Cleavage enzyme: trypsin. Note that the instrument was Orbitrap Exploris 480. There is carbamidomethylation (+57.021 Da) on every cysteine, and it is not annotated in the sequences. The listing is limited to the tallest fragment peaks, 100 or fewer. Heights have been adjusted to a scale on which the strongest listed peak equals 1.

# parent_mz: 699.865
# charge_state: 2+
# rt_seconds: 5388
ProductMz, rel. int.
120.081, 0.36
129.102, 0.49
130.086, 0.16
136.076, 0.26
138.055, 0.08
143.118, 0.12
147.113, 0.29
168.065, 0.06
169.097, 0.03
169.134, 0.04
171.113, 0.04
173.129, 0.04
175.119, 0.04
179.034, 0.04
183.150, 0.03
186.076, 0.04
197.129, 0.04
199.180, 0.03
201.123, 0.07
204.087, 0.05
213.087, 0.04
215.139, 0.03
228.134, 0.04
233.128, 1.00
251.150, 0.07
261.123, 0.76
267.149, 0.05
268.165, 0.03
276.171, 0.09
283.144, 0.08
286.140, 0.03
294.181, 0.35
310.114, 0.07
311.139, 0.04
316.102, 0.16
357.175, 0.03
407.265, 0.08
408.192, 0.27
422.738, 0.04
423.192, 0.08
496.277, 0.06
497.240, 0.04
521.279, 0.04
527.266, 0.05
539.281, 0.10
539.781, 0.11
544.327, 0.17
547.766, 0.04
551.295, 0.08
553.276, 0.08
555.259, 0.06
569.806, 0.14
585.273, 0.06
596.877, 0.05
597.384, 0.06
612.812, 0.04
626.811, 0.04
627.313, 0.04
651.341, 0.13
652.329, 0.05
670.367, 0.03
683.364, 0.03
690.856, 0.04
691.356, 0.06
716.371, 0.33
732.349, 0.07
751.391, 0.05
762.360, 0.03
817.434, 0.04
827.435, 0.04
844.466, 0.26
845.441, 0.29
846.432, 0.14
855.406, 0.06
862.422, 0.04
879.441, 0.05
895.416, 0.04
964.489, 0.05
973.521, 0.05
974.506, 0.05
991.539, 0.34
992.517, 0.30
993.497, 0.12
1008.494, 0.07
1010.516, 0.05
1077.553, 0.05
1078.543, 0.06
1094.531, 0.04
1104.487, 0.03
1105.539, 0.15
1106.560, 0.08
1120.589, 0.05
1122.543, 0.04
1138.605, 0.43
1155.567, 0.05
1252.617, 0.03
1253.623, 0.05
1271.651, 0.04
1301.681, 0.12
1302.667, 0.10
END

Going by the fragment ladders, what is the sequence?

Precursor m/z 699.865, charge 2+, neutral mass 1397.715 Da.

y series, C-terminal residue first, counted from water plus a proton (19.018):
y1 147.113: +128.095 = K
y2 294.181: +147.068 = F
y3 407.265: +113.084 = L/I
y4 544.327: +137.062 = H
y6 716.371: +172.044 = possibly D + G
y7 844.466: +128.095 = K
y8 991.539: +147.073 = F
y9 1138.605: +147.066 = F
y10 1301.681: +163.076 = Y
Step from the final y ion to the whole peptide (MH+): 97.04 = P

Take a proton (1.007) as the start and read the b series from the N-terminus:
b2 261.123: +260.116 = possibly L/I + M(+15.99), or P + Y
b3 408.192: +147.069 = F
b4 555.259: +147.067 = F
b5 683.364: +128.105 = K
b7 855.406: +172.042 = possibly D + G
b9 1105.539: +250.133 = possibly H + L/I
b10 1252.617: +147.078 = F
The gap from the last b ion to the whole peptide (MH+, less water) is 128.10, which corresponds to K

That gives PYFFK[gap 172.042]HLFK; these steps do not settle the rest. Read L as L or I.

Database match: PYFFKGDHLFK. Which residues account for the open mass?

- GD: calculated 172.048, observed 172.042
The whole peptide comes to 1397.713 Da, against 1397.715 measured.

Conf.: very strong, 99%
Interpreted peaks:
y(1)	147.113
y(2)	294.181
y(3)	407.265
y(4)	544.327
y(6)	716.371
y(7)	844.466
y(7)++	422.738
y(8)	991.539
y(8)++	496.277
y(9)	1138.605
y(9)++	569.806
y(10)	1301.681
y(10)++	651.341
b(2)	261.123
b(3)	408.192
b(4)	555.259
b(5)	683.364
b(7)	855.406
b(9)	1105.539
b(9)++	553.276
b(10)	1252.617
b(10)++	626.811
y(1)-H2O	129.102
y(1)-NH3	130.086
y(2)-H2O	276.171
y(7)-NH3	827.435
y(8)-H2O	973.521
y(8)-NH3	974.506
y(9)-H2O	1120.589
a(2)	233.128
a(4)	527.266
a(9)	1077.553
prec-H2O++	690.856
prec-NH3++	691.356
internal HL	251.150
internal YF-CO	283.144
internal GDH	310.114
internal YF	311.139
imm F	120.081
imm Y	136.076
b(10)++ M+1	627.313
b(10) M+1	1253.623